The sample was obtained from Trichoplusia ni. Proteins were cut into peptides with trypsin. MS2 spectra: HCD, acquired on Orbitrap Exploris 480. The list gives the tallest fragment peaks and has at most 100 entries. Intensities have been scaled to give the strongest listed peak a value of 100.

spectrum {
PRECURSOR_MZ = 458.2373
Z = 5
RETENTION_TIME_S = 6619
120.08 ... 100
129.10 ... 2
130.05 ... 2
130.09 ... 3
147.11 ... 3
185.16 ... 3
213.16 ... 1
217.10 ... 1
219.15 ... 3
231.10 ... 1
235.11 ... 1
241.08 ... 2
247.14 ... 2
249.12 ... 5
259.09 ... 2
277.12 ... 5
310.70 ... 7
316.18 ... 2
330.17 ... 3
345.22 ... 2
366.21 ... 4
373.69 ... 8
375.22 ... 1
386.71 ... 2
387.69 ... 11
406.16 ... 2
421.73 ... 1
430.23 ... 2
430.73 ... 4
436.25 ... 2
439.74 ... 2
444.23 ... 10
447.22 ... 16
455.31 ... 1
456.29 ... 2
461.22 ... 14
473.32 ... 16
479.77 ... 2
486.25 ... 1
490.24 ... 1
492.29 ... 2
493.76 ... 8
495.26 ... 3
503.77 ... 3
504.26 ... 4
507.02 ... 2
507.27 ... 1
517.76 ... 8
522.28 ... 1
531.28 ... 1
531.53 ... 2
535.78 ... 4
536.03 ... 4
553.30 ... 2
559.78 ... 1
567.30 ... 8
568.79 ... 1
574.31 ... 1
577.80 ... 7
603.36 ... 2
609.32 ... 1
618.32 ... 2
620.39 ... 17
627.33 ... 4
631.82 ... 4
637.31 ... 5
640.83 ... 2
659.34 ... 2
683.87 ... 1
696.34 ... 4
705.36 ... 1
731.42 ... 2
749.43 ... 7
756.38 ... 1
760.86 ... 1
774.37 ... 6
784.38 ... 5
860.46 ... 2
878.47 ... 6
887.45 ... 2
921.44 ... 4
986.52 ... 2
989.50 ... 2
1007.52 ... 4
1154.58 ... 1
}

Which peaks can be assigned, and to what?
120.08,immonium F
620.39,y5
473.32,y4
461.22,b7^2+
517.76,b8^2+
567.30,b9^2+
577.80,y9^2+
749.43,y6
310.70,y5^2+
878.47,y7
249.12,int. FE-CO
784.38,b6
277.12,int. FE
637.31,b5
366.21,y6-H2O^2+
430.73,y7-H2O^2+
1007.52,y8
504.26,y8^2+
921.44,b7
627.33,y10^2+
495.26,y8-H2O^2+
130.09,y1-NH3
219.15,int. VF-CO
147.11,y1
185.16,int. LV-CO
241.08,int. EE-H2O
456.29,y4-NH3
640.83,b10^2+
731.42,y6-H2O
406.16,int. FEE
129.10,y1-H2O
259.09,int. EE
860.46,y7-H2O
603.36,y5-NH3
247.14,int. VF
439.74,y7^2+
989.50,y8-H2O
618.32,y10-H2O^2+
705.36,b11^2+
455.31,y4-H2O
235.11,a2
522.28,int. ARFF
490.24,b4
231.10,int. EE-CO
1154.58,y9
609.32,a5
760.86,b12-H2O^2+
375.22,y6^2+
568.79,y9-H2O^2+
213.16,int. LV
756.38,a6
683.87,y11^2+

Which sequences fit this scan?
FDARFFHLVFEEEFGRIK
Conf.: 0.99
Lower-ranked matches: none close

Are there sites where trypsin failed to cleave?
Yes, 2: after R4 and R16.

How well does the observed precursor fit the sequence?
The mass error is -3.7 ppm, as the calculated m/z is 458.2390.

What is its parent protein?
Eukaryotic translation initiation factor 3 subunit I (LOC113494477, A0A7E5VK21), residues 266 to 283.